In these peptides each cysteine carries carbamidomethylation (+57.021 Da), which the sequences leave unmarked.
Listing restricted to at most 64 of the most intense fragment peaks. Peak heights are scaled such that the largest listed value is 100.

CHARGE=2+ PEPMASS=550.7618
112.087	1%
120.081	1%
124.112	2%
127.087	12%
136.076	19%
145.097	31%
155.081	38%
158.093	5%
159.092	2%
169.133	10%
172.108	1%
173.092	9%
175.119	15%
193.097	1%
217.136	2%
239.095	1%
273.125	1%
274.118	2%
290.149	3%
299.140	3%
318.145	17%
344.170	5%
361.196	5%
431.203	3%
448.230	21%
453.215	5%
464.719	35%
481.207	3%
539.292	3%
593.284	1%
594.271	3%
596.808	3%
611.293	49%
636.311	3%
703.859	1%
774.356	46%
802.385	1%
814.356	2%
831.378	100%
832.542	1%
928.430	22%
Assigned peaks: 175.119 = y1 +R, 361.196 = y2 +W, 448.230 = y3 +S, 611.293 = y4 +Y, 774.356 = y5 +Y, 831.378 = y6 +G, 928.430 = y7 +P, 464.719 = y7^2+, 173.092 = b2 +TA, 158.093 = y1-17, 344.170 = y2-17, 431.203 = y3-17, 593.284 = y4-18, 594.271 = y4-17, 814.356 = y6-17, 155.081 = b2-18, 145.097 = a2, 274.118 = int. SW, 318.145 = int. PGY, 481.207 = int. PGYY, 112.087 = imm(R-17), 136.076 = imm(Y), 159.092 = imm(W)
Peptide: TAPGYYSWR
Assignment confidence: 0.99
Could also be: n/a
Molecular formula: C52H69N13O14; Theoretical neutral mass: 1099.5087 Da; Precursor error: +0.3 ppm; Intensity explained: 89%; Organism: Homo sapiens; Neutral mass: 1099.509 Da

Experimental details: This one is from Homo sapiens. Note that fragmentation was by HCD.